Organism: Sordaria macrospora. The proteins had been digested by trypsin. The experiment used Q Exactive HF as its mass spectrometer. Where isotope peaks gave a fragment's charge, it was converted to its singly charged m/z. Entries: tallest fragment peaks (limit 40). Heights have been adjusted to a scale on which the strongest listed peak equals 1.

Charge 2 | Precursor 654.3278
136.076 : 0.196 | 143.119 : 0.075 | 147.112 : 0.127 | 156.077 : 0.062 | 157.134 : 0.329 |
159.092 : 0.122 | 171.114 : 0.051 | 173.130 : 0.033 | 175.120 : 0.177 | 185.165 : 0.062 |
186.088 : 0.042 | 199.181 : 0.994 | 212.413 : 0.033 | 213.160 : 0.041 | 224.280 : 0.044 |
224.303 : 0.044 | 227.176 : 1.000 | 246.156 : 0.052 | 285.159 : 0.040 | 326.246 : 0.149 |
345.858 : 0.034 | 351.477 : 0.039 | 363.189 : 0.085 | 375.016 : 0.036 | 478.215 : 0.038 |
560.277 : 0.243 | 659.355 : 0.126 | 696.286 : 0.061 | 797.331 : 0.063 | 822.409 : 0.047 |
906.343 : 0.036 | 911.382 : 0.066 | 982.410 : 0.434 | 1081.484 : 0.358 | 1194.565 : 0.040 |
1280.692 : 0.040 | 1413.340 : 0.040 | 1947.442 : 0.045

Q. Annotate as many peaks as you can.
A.
  147.112 y1
  363.189 y3
  478.215 y4
  696.286 y6
  797.331 y7
  911.382 y8
  982.410 y9
  1081.484 y10
  1194.565 y11
  227.176 b2
  326.246 b3
  199.181 a2
  143.119 VA-CO internal
  171.114 VA internal
  185.165 LV-CO internal
  186.088 AN internal
  213.160 LV internal

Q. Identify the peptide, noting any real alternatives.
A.
1) ILVANTSMDTDK, probability 0.99

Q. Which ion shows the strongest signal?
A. m/z 227.176 corresponds to b2, i.e. the first 2 residues (IL), charge 1+.